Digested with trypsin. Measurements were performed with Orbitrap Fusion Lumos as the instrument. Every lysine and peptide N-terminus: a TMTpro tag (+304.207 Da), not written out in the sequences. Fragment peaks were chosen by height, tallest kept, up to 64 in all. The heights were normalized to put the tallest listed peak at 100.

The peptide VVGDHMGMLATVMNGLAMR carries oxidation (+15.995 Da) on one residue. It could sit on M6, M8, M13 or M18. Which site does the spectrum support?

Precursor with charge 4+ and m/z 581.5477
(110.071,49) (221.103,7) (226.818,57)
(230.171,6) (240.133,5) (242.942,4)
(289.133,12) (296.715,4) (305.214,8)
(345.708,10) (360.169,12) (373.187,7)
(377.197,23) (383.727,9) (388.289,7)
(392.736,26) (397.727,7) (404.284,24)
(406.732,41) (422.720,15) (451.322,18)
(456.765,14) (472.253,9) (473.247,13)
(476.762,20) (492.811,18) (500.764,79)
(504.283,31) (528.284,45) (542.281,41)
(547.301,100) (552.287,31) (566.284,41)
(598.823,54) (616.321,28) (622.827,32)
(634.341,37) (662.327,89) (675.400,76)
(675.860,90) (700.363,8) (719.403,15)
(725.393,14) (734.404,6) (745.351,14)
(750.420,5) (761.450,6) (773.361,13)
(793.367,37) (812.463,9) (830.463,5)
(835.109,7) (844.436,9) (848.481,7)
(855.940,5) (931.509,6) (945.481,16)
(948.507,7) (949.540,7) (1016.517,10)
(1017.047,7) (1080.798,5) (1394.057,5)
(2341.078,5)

The modification sits at M13, so the peptide is VVGDHMGMLATVM[Oxidation]NGLAMR. Evidence: b8^2 at 566.284 and b9^2 at 622.827. Fits M13. Does not fit M8. y3 at 377.197 and y5 at 547.301 will fit M13 but will not fit M18. The modification must be on M13, not on M6, to fit b7^2 at 500.764, b8^2 at 566.284 and y12^2 at 662.327.

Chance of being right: 99%
Interpreted peaks: immonium H (110.071), y2-17 (289.133), cleaved tag (305.214), y3-17 (360.169), y3 (377.197), b5-18^2 (397.727), b1 (404.284), b5^2 (406.732), b6^2 (472.253), b7^2 (500.764), y5 (547.301), b8^2 (566.284), b9^2 (622.827), y12^2 (662.327), b4 (675.400), b5 (812.463)